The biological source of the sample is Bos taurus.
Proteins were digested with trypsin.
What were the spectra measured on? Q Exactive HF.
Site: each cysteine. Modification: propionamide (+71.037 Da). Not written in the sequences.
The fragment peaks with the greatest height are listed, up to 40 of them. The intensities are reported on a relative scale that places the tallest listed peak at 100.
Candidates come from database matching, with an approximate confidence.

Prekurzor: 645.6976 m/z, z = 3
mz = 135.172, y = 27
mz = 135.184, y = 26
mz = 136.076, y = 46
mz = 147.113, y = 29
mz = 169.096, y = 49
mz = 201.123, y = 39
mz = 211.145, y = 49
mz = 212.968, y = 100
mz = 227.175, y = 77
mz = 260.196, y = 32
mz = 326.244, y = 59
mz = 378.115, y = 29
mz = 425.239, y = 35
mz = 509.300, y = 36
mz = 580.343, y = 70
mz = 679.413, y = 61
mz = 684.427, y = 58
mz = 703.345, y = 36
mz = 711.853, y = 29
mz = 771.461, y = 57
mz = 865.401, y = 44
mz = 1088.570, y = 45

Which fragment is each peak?
* 147.113 = y_1
* 260.196 = y_2
* 684.427 = y_6
* 771.461 = y_7
* 1088.570 = y_10
* 211.145 = b_2
* 509.300 = b_5
* 580.343 = b_6
* 679.413 = b_7
* 169.096 = internal PA
* 425.239 = internal PVLD

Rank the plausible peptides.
{"PLVQAAVPATSESPVLDLK": "confident, 99%"}

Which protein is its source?
Cytochrome b-c1 complex subunit Rieske, mitochondrial (UQCRFS1, P13272), residues 28 to 46.

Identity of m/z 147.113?
m/z 147.113 = y_1; the last residue (K), charge 1+.

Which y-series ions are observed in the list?
y1, y2, y6, y7 and y10.

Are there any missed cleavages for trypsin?
Zero.